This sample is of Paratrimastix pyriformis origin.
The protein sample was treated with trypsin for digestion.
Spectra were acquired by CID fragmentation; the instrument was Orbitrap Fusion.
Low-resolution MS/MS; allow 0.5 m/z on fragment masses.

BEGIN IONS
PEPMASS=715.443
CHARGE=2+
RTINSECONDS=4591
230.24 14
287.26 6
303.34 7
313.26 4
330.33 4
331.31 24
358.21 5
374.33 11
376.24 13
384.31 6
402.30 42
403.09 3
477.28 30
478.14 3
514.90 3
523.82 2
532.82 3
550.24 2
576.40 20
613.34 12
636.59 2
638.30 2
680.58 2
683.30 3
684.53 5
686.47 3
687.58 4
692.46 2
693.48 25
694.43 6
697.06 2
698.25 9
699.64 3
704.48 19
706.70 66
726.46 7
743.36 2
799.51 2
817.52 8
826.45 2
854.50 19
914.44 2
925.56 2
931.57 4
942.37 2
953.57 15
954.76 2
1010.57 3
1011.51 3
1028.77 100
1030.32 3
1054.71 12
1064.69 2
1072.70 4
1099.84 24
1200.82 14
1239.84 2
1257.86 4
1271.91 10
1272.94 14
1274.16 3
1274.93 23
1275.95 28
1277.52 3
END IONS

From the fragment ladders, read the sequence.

The precursor appears at m/z 715.443 with charge 2+; its neutral mass is 1428.871 Da.

y ions read from the C-terminal end; the starting point is water plus a proton (19.018):
y1 376.24: +357.22 = K(+229.16)
y2 477.28: +101.04 = T
y3 576.40: +99.12 = V
y4 704.48: +128.08 = Q
y5 817.52: +113.04 = L/I
y6 931.57: +114.05 = N
y7 1028.77: +97.20 = P
y8 1099.84: +71.07 = A
Beyond the last y ion, up to the whole peptide (MH+): 330.04 = T with the terminal +229.16

b series, read from the N-terminus, starting from a proton (1.007):
b1 331.31: +330.30 = T with the terminal +229.16
b2 402.30: +70.99 = A
b4 613.34: +211.04 = a gap, perhaps N + P
b5 726.46: +113.12 = L/I
b6 854.50: +128.04 = Q
b7 953.57: +99.07 = V
b8 1054.71: +101.14 = T
Between the last b ion and the whole peptide (MH+ - H2O): 357.16 = K(+229.16)

This spectrum was matched to (tmt)-TAPNLQVTK(tmt), which has a computed mass of 1428.871 Da. Caveat: nothing in these steps tells L from I.

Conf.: 0.99
Fragment matches: a1 at 303.34, b1 at 331.31, y1-18 at 358.21, a2 at 374.33, y1 at 376.24, b2-18 at 384.31, b2 at 402.30, y2 at 477.28, y2 13C at 478.14, y7^2 at 514.90, y3 at 576.40, b4 at 613.34, y4-18 at 686.47, y4 at 704.48, precursor-18^2 at 706.70, b5 at 726.46, y5-18 at 799.51, y5 at 817.52, a6 at 826.45, b6 at 854.50, a7 at 925.56, y6 at 931.57, b7 at 953.57, b7 13C at 954.76, y7-18 at 1010.57, y7 at 1028.77, b8 at 1054.71, y8 at 1099.84